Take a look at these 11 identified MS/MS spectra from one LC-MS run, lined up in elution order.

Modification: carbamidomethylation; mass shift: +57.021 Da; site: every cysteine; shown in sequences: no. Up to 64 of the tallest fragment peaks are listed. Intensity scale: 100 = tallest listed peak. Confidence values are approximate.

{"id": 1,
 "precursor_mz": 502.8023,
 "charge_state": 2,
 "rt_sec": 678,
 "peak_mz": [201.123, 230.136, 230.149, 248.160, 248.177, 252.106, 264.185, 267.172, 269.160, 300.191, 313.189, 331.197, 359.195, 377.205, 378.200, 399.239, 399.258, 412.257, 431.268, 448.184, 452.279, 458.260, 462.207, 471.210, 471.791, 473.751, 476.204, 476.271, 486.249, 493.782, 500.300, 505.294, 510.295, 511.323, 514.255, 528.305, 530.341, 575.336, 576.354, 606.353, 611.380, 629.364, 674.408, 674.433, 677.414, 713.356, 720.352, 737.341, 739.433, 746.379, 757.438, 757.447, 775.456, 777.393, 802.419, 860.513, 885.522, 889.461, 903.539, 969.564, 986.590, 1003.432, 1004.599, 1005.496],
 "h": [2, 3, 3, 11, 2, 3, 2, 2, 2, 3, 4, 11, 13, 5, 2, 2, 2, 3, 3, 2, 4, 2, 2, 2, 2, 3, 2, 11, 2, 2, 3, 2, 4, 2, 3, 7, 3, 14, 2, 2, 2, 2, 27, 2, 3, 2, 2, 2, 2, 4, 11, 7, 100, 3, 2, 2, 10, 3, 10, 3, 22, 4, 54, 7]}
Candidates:
* TKTVVVETK	99%
Annotated peaks:
  775.456 y7
  1004.599 prec
  674.408 y6
  575.336 y5
  359.195 y3-H2O
  476.271 y4
  248.160 y2
  331.197 b3
  757.447 b7
  377.205 y3
  452.279 y8(2+)
  313.189 b3-H2O
  412.257 b4-H2O
  230.149 b2
  300.191 int TVV
  399.258 int TVVV
  739.433 b7-H2O
  611.380 b6-NH3
  458.260 y4-H2O
  201.123 int TV
  511.323 b5-H2O

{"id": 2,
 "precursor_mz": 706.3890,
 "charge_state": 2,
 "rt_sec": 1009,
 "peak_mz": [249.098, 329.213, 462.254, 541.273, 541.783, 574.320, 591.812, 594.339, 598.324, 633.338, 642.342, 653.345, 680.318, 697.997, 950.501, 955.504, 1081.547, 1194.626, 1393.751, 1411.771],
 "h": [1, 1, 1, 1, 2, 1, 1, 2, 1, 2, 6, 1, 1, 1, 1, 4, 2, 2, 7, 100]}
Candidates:
* KTVQHLEGGMLAK	99%
Annotated peaks:
  1411.771 prec
  642.342 y12(2+)
  955.504 y9
  1194.626 b11
  1081.547 b10
  594.339 b5
  633.338 b12(2+)
  329.213 b3
  591.812 y11(2+)
  950.501 b9
  541.273 b10(2+)

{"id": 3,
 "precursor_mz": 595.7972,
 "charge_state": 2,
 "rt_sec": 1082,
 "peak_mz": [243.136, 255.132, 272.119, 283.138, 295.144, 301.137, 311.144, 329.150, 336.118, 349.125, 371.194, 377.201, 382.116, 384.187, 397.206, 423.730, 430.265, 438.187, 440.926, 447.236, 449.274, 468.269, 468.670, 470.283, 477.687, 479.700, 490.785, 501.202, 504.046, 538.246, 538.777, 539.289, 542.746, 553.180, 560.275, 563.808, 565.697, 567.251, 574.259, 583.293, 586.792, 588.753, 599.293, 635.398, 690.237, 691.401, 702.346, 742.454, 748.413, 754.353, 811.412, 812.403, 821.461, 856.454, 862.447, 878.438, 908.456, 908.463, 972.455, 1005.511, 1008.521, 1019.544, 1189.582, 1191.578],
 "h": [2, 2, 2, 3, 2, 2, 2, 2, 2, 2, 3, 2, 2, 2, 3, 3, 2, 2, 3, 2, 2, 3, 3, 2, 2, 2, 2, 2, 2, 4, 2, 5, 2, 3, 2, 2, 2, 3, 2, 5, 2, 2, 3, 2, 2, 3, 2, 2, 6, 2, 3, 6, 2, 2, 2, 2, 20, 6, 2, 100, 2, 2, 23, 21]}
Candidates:
* GGAPPDIDHVGR	99%
Annotated peaks:
  1005.511 y9
  908.456 y8
  583.293 y5
  538.246 int PPDID
  397.206 y7-H2O(2+)
  283.138 b4
  811.412 y7
  468.269 y4
  538.777 y10(2+)
  586.792 prec-H2O(2+)

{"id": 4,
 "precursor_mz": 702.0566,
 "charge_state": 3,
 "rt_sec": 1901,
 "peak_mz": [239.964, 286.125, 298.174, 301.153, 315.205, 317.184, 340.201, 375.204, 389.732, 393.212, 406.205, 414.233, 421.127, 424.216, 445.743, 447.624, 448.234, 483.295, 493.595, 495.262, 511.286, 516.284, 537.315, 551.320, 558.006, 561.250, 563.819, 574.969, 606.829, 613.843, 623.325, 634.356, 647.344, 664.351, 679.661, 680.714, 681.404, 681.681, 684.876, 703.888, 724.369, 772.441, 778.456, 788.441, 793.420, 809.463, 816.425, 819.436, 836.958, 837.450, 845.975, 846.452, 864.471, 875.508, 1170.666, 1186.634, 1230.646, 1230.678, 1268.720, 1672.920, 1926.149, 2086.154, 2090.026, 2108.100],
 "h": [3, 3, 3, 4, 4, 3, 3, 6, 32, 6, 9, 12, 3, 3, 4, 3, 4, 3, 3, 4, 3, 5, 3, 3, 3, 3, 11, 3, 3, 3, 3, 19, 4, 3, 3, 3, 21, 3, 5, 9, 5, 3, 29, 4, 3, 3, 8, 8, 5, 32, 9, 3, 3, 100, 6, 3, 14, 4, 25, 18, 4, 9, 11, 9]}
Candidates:
* LTGAAPPQTPPPTPPPAPLQR	90%
Annotated peaks:
  875.508 y8
  837.450 b9
  389.732 y7(2+)
  778.456 y7
  681.404 y6
  634.356 y12(2+)
  1672.920 y16-H2O
  414.233 b5
  845.975 y16(2+)
  819.436 b9-H2O
  1170.666 y11
  393.212 int TPPP
  684.876 y13(2+)
  836.958 y16-H2O(2+)
  788.441 y15-H2O(2+)
  301.153 int TGAA
  511.286 b6
  424.216 int PPQT
  483.295 a6
  537.315 y10(2+)

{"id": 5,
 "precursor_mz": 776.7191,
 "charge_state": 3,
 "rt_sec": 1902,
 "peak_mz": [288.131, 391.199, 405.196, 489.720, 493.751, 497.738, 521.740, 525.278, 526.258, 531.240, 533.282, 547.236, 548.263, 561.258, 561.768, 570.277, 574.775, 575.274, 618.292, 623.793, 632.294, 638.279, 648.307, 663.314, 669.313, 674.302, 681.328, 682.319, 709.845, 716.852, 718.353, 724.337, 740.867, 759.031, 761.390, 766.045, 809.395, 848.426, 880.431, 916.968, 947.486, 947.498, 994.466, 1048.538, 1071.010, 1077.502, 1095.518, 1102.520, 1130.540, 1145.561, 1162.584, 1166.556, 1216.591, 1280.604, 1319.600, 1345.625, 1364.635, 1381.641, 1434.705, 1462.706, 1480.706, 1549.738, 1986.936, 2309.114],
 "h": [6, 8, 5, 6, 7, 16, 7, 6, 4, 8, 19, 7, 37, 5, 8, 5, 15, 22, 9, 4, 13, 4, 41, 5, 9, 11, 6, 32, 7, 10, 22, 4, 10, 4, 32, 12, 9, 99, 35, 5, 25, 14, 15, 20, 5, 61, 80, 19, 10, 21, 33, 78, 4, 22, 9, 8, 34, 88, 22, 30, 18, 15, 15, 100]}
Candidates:
* AVHTGSQQANTANTVSLDAWTR	99%
Annotated peaks:
  848.426 y7
  1381.641 b14
  1095.518 b11
  1166.556 b12
  1077.502 b21(2+)
  648.307 y5
  548.263 b11(2+)
  880.431 b9
  1364.635 b14-NH3
  1162.584 y10
  761.390 y6
  682.319 b14-H2O(2+)
  1462.706 b15-H2O
  1280.604 b13
  575.274 b12-NH3(2+)
  1145.561 y10-NH3
  1048.538 y9
  533.282 y4
  1480.706 b15
  497.738 b10(2+)
  1549.738 b16-H2O
  994.466 b10
  574.775 b12-H2O(2+)
  947.498 y8
  632.294 b13-NH3(2+)
  740.867 b15(2+)
  809.395 b8
  681.328 b7
  663.314 b7-H2O
  1071.010 y20-NH3(2+)
  405.196 b8(2+)
  1216.591 y11-NH3

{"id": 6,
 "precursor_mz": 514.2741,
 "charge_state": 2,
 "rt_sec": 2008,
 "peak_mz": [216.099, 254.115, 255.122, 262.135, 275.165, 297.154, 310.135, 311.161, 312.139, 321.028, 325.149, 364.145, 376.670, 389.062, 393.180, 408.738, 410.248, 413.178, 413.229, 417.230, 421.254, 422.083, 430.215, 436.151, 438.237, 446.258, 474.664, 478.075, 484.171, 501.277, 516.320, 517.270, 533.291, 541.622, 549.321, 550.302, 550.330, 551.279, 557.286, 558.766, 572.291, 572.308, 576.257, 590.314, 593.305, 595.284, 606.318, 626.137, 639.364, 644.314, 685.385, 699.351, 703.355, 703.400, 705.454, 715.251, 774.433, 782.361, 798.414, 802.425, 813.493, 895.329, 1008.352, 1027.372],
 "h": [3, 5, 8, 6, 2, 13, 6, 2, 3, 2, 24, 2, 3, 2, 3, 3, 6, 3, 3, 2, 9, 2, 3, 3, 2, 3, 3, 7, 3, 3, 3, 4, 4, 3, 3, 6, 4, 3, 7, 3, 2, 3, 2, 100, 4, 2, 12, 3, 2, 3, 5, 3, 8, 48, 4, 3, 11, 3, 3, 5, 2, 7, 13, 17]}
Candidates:
* [Gln->pyro-Glu]-QAAAIGSALDK	99%
Annotated peaks:
  590.314 y6
  703.400 y7
  325.149 b4
  297.154 a4
  774.433 y8
  262.135 y2
  685.385 y7-H2O
  254.115 b3
  533.291 y5
  572.308 y6-H2O
  446.258 y4
  438.237 b5

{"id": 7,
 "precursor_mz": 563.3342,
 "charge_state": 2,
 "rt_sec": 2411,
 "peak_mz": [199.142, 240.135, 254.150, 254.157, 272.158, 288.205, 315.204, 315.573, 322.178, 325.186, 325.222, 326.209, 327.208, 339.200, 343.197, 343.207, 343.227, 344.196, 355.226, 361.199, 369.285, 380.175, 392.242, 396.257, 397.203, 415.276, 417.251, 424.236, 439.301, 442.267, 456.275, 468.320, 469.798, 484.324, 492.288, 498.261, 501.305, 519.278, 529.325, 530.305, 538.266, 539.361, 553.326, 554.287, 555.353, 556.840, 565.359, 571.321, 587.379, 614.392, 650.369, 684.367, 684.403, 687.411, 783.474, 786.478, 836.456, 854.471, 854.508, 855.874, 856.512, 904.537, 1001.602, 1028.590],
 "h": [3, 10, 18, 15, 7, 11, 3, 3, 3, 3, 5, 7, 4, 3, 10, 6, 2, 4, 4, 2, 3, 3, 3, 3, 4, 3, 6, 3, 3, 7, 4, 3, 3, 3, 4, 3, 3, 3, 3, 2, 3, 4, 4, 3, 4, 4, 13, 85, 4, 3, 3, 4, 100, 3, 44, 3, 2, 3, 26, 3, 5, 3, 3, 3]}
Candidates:
* ASLAVLPADLR	99%
Annotated peaks:
  684.403 y6
  571.321 y5
  783.474 y7
  854.508 y8
  254.150 b3-H2O
  288.205 y2
  343.197 b4
  442.267 b5
  272.158 b3
  555.353 b6
  554.287 y5-NH3
  392.242 y7(2+)
  325.186 b4-H2O
  315.204 a4

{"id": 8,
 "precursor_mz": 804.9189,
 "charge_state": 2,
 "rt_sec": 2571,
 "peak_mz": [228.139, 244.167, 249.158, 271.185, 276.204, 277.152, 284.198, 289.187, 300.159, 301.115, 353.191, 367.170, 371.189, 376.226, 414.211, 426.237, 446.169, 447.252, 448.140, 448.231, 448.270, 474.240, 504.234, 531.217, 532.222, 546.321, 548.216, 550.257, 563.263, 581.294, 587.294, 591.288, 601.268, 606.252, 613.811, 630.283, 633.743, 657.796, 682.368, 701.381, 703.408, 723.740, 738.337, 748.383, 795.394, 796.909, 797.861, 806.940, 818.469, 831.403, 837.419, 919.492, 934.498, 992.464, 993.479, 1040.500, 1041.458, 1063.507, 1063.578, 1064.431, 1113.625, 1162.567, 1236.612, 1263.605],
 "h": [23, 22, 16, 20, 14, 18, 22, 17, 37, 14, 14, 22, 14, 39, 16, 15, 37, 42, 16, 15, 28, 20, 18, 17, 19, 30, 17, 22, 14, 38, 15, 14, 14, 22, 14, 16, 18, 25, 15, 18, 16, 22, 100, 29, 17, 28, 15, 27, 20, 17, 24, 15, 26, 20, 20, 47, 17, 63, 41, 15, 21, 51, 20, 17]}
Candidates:
* IYVAVANMALDDSVK	99%
Annotated peaks:
  1063.507 y10
  1162.567 y11
  447.252 b4
  376.226 b3
  546.321 b5
  748.383 y14(2+)
  992.464 y9
  277.152 b2
  249.158 a2
  448.231 y4
  563.263 y5

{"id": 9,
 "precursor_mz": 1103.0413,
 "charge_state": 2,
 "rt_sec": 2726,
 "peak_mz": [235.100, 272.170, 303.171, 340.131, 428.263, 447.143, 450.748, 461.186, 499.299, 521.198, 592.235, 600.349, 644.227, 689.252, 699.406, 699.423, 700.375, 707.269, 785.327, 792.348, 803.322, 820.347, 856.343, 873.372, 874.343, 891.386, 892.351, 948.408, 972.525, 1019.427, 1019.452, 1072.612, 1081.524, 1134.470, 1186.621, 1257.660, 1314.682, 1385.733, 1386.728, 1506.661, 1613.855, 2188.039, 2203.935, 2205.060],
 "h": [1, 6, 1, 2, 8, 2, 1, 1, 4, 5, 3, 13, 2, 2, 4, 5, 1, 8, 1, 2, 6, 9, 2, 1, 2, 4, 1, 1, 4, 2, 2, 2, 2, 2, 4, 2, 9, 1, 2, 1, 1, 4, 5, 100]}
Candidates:
* GANDYADIAGADVCIVTAGVPR	90%
Annotated peaks:
  2205.060 prec
  600.349 y6
  1314.682 y13
  820.347 b8
  428.263 y4
  707.269 b7
  272.170 y2
  803.322 b8-NH3
  521.198 b5
  699.423 y7
  499.299 y5
  972.525 y9
  891.386 b9
  1186.621 y11
  592.235 b6
  792.348 a8
  689.252 b7-H2O
  1019.452 b11
  874.343 b9-NH3
  1257.660 y12
  1386.728 y14 iso1
  340.131 b4-H2O
  1134.470 b12
  873.372 b9-H2O
  1506.661 b15
  1385.733 y14
  1613.855 y16
  948.408 b10

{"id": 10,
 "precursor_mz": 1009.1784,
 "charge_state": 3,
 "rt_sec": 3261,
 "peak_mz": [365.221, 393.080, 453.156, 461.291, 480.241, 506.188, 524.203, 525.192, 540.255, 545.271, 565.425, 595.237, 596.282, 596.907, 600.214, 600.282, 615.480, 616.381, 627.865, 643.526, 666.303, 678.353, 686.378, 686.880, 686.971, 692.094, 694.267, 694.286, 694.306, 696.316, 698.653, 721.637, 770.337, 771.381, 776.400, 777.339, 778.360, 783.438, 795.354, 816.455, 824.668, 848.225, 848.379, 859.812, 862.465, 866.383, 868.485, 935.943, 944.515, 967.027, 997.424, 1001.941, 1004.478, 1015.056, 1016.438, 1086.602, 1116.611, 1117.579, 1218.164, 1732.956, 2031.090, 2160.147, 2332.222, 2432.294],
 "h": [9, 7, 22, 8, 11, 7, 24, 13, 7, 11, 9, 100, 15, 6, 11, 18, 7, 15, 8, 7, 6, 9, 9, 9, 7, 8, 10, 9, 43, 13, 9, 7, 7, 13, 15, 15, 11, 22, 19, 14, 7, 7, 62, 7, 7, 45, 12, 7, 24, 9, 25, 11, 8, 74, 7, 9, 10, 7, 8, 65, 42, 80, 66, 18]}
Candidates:
* [Gln->pyro-Glu]-QPEDAAVTAMPGAAPAPVDPVLQAEGVATLR	90%
Annotated peaks:
  595.237 b6
  2160.147 y22
  1015.056 y21(2+)
  2332.222 y24
  1732.956 y17
  848.379 b9-H2O
  866.383 b9
  694.306 b7
  997.424 b10
  524.203 b5
  944.515 y9
  453.156 b4
  795.354 b8
  616.381 y6
  777.339 b8-H2O
  816.455 y8
  480.241 int PAPVD
  506.188 b5-H2O

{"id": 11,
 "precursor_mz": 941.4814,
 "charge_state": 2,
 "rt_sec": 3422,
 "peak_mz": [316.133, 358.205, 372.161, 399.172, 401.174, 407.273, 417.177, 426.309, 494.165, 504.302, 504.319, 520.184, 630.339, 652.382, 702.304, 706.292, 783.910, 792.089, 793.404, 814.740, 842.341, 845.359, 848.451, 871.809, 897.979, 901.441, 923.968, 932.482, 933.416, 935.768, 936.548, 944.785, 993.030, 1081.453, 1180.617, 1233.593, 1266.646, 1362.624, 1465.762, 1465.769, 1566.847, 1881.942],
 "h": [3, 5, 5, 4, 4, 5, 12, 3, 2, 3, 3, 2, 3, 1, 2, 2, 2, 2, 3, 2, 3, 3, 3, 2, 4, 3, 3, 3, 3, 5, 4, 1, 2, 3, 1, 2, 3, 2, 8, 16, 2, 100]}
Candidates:
* SPMTPGMETSLVFPIFK	90%
Annotated peaks:
  1881.942 prec
  1465.769 y13
  417.177 b4
  407.273 y3
  897.979 y16(2+)
  399.172 b4-H2O
  932.482 prec-H2O(2+)
  504.319 y4
  316.133 b3
  783.910 y14(2+)
  1566.847 y14
  702.304 b7

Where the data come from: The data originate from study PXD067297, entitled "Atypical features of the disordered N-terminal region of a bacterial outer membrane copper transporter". Biological source: Caulobacter vibrioides NA1000. Recorded for this sample: strain: NA1000; medium: PYE. The protease used was trypsin. Data acquired on timsTOF Pro.